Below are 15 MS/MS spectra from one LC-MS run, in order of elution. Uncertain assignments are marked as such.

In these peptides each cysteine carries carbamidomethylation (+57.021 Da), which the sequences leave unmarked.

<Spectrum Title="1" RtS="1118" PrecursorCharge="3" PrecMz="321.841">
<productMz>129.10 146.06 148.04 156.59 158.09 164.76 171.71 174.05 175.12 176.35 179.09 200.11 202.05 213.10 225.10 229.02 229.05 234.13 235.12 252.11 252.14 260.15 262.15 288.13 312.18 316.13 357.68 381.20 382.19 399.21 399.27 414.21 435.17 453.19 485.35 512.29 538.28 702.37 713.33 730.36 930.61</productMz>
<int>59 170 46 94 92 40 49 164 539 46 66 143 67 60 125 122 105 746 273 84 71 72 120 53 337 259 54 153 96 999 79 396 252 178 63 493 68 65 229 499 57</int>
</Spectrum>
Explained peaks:
y1	175.12
y2	262.15
y3	399.21
y3 2+	200.11
y4	512.29
b2	252.11
b6	702.37
y1-NH3	158.09
y3-H2O	381.20
y3-NH3	382.19
Sequence: HNLSLHSR - 80%
Measured neutral mass: 962.501 Da

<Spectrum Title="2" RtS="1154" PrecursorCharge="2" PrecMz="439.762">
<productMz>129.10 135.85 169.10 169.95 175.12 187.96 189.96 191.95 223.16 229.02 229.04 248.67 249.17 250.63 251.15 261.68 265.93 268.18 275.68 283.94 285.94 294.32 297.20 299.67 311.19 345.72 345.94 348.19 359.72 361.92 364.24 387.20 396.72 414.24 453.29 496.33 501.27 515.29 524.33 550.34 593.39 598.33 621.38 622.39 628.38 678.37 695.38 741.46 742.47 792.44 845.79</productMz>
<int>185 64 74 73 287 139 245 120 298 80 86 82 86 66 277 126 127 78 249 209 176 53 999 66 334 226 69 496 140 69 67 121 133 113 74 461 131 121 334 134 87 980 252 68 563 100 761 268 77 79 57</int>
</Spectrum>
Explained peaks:
y1	175.12
y3	387.20
y4	515.29
y5	628.38
y6	741.46
b2	251.15
b3	364.24
a2	223.16
Sequence: HLLKPDR - 80%
Measured neutral mass: 877.509 Da
Looks chimeric with: RKPAAPPPSPAAR/3 at m/z 439.26, with y4 414.24, b4 453.29, y5 501.27, b5 524.33, y6 598.33, y7 695.38, y8 792.44

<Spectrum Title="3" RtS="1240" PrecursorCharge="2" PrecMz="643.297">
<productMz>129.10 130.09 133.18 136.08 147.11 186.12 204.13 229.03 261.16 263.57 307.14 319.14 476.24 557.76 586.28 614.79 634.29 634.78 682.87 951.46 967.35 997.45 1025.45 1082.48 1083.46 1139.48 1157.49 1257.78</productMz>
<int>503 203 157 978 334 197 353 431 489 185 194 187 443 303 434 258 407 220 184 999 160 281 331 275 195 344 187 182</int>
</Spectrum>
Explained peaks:
y1	147.11
y2	204.13
y9	1157.49
b8	1082.48
b9	1139.48
y1-H2O	129.10
y1-NH3	130.09
y2-H2O	186.12
parent-H2O 2+	634.29
parent-NH3 2+	634.78
immonium Y	136.08
Sequence: KLYVCEECGK - 50%
Measured neutral mass: 1284.579 Da

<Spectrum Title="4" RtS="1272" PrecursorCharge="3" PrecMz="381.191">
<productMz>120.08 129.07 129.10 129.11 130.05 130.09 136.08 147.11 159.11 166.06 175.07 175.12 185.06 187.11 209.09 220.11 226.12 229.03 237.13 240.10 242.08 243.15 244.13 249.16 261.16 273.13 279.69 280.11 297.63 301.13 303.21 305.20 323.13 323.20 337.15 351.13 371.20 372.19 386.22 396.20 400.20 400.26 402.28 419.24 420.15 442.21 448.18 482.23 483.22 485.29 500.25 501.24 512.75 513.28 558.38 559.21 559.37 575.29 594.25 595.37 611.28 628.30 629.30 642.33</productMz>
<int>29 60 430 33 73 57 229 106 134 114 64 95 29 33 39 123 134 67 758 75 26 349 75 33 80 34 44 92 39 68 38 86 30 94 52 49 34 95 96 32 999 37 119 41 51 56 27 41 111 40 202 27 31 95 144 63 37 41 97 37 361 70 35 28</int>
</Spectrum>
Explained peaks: none made
Sequence: no reliable match
Measured neutral mass: 1140.551 Da

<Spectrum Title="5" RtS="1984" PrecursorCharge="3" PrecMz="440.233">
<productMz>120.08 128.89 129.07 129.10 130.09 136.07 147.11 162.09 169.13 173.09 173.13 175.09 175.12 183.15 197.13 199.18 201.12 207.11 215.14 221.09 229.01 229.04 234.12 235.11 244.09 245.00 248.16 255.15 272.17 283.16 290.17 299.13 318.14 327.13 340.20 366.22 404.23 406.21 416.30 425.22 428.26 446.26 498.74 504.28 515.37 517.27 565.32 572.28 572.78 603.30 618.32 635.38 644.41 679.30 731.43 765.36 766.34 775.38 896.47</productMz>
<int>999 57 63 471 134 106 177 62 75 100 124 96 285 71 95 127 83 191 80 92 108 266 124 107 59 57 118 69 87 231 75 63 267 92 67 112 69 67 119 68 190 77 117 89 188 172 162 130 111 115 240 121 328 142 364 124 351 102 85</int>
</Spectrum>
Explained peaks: none made
Sequence: not identified
Measured neutral mass: 1317.677 Da

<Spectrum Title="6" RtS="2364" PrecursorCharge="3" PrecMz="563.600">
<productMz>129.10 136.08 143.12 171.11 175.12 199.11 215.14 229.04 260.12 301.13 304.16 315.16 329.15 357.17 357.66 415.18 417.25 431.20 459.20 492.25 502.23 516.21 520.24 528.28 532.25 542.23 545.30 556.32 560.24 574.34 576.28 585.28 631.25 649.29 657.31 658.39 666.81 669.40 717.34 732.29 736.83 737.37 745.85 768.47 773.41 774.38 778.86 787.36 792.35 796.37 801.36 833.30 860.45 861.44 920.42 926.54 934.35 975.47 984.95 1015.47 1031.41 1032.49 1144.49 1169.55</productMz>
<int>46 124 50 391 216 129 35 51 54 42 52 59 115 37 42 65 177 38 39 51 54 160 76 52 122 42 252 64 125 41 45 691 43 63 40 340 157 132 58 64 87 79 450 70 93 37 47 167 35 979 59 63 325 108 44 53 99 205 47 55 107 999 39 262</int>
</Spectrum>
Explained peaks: none made
Sequence: no confident match
Measured neutral mass: 1687.778 Da

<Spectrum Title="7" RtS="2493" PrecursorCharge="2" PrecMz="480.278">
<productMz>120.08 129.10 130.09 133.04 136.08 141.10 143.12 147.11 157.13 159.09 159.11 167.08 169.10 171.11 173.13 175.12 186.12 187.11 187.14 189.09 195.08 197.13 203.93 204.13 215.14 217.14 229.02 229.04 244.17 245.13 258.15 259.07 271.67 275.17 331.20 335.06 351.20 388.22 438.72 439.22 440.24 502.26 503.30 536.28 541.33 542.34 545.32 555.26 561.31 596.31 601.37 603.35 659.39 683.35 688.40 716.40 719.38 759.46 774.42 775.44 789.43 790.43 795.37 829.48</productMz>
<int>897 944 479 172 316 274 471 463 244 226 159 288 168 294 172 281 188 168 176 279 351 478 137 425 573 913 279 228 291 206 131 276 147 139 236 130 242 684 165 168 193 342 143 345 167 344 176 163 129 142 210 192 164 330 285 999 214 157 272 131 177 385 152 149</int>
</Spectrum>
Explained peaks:
y1	147.11
y2	275.17
y5	601.37
y6	688.40
y7	789.43
b2	171.11
y1-H2O	129.10
y1-NH3	130.09
y2-NH3	258.15
b5-H2O	440.24
a2	143.12
a3	244.17
Sequence: GLTSVINQK - 80%
Measured neutral mass: 958.541 Da

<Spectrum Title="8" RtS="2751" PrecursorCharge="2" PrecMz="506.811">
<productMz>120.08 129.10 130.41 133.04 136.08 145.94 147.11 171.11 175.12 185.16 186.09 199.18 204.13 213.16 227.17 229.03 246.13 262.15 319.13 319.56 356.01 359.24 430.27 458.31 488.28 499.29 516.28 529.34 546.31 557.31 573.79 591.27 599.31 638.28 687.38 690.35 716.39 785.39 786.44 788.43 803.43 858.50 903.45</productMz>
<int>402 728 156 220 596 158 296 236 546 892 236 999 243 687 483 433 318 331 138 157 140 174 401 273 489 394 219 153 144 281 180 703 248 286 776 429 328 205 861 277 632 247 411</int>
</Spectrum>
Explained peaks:
y1	147.11
y2	204.13
y6	488.28
y8	687.38
y9	786.44
b2	227.17
y1-H2O	129.10
y7-NH3	599.31
a2	199.18
Sequence: ILVAQGGLGGK - 90%
Modified residues: none | Theoretical neutral mass: 1011.6077 Da | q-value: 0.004 | Protein's organism: Homo sapiens | Measured neutral mass: 1011.607 Da
Looks chimeric with: VCIDKDSGDVAALR/3 at m/z 506.92, with y1 175.12, y3 359.24, y4 430.27, y5 529.34, y8 788.43, y9 903.45

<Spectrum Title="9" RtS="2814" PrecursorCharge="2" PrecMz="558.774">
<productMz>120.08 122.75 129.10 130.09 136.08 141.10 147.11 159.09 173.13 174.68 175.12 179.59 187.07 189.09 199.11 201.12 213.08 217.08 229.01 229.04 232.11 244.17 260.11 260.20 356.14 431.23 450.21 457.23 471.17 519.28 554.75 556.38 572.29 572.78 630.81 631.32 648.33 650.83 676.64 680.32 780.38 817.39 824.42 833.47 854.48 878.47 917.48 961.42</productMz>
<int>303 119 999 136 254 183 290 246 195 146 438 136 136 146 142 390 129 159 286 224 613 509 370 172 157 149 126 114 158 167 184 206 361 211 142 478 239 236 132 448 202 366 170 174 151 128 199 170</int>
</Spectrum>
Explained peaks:
y1	175.12
y4	431.23
y6	631.32
y7	817.39
b2	187.07
y8-NH3 2+	457.23
immonium W	159.09
Sequence: EGLWAEGQAR - 80%
Measured neutral mass: 1115.533 Da

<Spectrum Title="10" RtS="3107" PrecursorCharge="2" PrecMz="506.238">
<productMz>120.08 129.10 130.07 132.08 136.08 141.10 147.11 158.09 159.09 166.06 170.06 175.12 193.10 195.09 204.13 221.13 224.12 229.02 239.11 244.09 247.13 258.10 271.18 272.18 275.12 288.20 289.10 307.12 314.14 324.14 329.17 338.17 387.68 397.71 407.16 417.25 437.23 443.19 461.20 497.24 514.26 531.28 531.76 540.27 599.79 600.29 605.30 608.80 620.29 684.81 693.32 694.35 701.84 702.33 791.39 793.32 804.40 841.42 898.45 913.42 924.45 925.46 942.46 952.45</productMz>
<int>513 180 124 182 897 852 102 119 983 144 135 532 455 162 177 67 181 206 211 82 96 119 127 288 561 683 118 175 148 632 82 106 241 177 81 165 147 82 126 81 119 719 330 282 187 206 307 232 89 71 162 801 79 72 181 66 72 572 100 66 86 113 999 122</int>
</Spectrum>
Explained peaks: none made
Sequence: none found
Measured neutral mass: 1010.461 Da

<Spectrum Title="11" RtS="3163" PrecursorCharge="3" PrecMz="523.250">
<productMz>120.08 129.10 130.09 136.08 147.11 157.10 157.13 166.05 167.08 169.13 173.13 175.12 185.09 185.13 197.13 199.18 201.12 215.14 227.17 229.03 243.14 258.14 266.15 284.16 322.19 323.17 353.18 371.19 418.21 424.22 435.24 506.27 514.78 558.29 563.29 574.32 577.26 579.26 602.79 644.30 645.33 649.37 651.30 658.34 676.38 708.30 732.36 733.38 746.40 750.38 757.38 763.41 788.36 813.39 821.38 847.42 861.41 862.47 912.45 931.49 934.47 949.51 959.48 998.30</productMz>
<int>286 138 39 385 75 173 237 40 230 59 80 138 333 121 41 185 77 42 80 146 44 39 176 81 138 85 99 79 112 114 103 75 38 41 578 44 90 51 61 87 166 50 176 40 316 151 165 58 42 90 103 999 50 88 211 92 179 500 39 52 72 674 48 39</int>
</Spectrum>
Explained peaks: none made
Sequence: no peptide assigned
Measured neutral mass: 1566.728 Da

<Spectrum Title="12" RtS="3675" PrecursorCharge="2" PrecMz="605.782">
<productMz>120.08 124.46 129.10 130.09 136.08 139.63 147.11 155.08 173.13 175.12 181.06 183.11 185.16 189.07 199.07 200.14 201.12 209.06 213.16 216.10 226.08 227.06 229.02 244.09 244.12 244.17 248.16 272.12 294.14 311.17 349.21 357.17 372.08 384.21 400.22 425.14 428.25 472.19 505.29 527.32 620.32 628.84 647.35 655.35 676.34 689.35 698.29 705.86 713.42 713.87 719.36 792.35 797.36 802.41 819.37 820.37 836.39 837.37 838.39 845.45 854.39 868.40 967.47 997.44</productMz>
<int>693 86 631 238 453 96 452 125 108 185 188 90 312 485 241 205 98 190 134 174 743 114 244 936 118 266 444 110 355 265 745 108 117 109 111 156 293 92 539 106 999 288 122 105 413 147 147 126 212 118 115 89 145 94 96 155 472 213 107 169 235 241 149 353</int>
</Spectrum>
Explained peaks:
y1	175.12
y5	698.29
y6	854.39
y7	967.47
b3	244.09
b4	357.17
y6-H2O	836.39
y6-NH3	837.37
b3-H2O	226.08
a3	216.10
immonium Y	136.08
Sequence: DAGIRACYER - 30%
Measured neutral mass: 1209.549 Da

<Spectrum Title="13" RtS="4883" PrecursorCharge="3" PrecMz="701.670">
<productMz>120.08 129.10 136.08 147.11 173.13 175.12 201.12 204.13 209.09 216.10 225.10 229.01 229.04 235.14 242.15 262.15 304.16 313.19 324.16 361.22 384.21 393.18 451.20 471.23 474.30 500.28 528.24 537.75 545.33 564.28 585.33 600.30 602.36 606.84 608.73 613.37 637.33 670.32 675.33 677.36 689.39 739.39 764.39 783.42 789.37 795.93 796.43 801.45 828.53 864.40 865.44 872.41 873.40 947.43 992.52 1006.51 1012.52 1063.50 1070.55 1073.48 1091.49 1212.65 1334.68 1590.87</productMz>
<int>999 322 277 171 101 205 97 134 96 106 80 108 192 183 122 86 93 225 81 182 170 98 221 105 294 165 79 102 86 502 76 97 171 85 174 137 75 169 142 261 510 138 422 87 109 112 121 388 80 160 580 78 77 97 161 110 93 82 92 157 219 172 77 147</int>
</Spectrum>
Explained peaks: none made
Sequence: not identified
Measured neutral mass: 2101.988 Da
Part of the spectrum fits: KKPDPLEIGYQAHLPPESLSQLVSR/4 at m/z 701.38, with y1 175.12, y2 262.15, y3 361.22, y4 474.30, y5 602.36, y6 689.39, y11 1212.65, b14 1590.87

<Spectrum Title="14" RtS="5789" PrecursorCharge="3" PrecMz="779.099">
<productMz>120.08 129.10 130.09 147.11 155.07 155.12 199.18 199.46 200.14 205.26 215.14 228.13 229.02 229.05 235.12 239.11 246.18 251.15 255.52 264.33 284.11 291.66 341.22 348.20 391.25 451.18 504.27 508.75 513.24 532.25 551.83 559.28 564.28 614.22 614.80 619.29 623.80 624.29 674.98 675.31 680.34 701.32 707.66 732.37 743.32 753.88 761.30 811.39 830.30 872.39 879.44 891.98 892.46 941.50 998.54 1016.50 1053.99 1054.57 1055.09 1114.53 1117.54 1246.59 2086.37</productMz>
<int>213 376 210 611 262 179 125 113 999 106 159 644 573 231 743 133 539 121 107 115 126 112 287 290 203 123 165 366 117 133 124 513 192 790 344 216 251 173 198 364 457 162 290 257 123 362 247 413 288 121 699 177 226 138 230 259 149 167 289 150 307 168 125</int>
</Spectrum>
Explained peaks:
y1	147.11
y2	246.18
y16 2+	891.98
y17 2+	941.50
y19 2+	1054.57
b2	228.13
b3	341.22
y1-H2O	129.10
y1-NH3	130.09
a2	200.14
Sequence: NILLVSDGHLQDESLTLQLVK - 90%
Modified residues: none | Theoretical neutral mass: 2334.2795 Da | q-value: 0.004 | Protein's organism: Homo sapiens | Measured neutral mass: 2334.275 Da

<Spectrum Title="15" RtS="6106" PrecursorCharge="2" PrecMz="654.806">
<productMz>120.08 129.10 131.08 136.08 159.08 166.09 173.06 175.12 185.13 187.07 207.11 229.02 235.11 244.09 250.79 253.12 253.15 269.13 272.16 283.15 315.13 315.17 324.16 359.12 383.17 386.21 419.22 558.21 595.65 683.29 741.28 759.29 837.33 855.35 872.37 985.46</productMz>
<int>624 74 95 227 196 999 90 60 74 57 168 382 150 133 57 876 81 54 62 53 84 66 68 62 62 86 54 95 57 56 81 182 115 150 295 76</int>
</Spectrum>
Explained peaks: none made
Sequence: no peptide assigned
Measured neutral mass: 1307.597 Da

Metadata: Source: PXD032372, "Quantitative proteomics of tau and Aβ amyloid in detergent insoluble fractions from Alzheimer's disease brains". The sample comes from Homo sapiens. Sample conditions: material: frontal cortex; clinical group: Alzheimer's disease. The proteins had been digested by trypsin. Acquisition: HCD on Orbitrap Eclipse.